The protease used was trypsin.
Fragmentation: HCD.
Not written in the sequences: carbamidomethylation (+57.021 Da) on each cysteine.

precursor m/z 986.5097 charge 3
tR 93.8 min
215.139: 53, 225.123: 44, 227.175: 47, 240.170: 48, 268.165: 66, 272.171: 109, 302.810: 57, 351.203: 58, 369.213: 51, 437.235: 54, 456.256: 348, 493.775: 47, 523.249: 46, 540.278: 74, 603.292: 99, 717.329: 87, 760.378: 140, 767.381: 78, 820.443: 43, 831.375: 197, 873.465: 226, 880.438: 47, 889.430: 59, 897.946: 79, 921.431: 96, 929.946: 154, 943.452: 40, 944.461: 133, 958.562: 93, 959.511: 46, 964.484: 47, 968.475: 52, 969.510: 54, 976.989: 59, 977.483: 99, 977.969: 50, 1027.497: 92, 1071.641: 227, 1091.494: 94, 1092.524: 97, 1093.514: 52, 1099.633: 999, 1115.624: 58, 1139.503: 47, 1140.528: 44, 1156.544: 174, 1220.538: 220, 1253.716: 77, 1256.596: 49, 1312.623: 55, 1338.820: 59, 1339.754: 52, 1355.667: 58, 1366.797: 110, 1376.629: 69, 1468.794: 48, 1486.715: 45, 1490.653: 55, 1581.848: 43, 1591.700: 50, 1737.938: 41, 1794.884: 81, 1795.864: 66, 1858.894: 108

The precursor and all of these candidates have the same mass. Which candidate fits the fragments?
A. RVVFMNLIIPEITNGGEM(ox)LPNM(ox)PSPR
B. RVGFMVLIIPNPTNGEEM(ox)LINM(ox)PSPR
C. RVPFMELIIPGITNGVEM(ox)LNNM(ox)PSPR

It's C: RVPFMELIIPGITNGVEM(ox)LNNM(ox)PSPR. Matches among the b and y ions: 4 for A, 4 for B and 20 for C.

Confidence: 99%
Identified fragments:
ion	m/z
internal IT	215.14
internal LI	227.18
internal IPG	268.17
y2	272.17
internal PGIT	369.21
b7++	437.24
y4	456.26
b8++	493.78
internal PGITNG	540.28
y5	603.29
y6	717.33
b6	760.38
y7-CH4SO	767.38
y7	831.38
b7	873.47
y17-CH4SO++	897.95
y17-NH3++	921.43
y17++	929.95
y8	944.46
b8-NH3	969.51
y18-H2O++	977.48
y18-NH3++	977.97
y9-CH4SO	1027.50
a9	1071.64
y9	1091.49
b9	1099.63
y10-CH4SO	1156.54
y10	1220.54
b11	1253.72
y12-CH4SO	1312.62
b12	1366.80
y12	1376.63
y13	1490.65
y14	1591.70
y17-CH4SO	1794.88
y17	1858.89